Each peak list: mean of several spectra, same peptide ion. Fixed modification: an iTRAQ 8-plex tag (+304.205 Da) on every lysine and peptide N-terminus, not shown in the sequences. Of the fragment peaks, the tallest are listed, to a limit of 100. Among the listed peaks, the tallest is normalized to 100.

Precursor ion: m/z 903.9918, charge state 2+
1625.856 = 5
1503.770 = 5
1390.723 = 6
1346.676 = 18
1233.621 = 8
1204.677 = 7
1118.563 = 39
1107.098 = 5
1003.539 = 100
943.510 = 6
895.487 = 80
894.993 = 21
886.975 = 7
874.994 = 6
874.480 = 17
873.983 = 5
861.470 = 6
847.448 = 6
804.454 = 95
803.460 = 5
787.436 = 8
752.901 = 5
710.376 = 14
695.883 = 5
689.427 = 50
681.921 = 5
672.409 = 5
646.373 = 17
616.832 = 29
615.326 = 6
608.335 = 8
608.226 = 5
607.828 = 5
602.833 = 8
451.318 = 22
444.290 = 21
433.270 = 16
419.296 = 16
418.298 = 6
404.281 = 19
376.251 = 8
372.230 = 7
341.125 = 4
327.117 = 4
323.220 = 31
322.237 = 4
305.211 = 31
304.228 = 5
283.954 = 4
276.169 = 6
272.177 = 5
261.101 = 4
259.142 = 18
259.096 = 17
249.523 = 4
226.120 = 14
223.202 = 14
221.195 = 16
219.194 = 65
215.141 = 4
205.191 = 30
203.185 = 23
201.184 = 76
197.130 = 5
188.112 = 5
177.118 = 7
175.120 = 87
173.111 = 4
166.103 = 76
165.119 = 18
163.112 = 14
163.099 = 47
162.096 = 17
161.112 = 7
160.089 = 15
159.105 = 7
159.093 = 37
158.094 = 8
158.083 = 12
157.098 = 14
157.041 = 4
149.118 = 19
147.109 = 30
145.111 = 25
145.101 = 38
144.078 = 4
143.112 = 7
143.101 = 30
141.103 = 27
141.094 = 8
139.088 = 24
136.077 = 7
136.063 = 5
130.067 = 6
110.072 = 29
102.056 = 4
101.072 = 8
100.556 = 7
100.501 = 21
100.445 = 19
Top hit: RIDDGVGSQWLTR (near certain)
Modifications: only the fixed ones | Molecular formula: C71[13C]7H127N24[15N]O24 | Explained intensity: 37% | Backbone bonds with an ion: 8 of 12 | Species: Escherichia coli
Matched peaks: Imm-Q 101.072, y1-NH3 158.094, Imm-W 159.093, y1 175.120, y2-NH3 259.142, y2 276.169, whole tag 305.211, y3-NH3 372.230, b9-H2O²⁺ 607.828, b9²⁺ 616.832, b3-NH3 672.409, b3 689.427, b4-NH3 787.436, b4 804.454, y7 847.448, b5 861.470, parent-H2O²⁺ 894.993, parent-NH3²⁺ 895.487, b6-NH3 943.510, y9 1003.539, y10 1118.563, y12 1346.676

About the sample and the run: Organism(s): Escherichia coli. Dissociation method: HCD.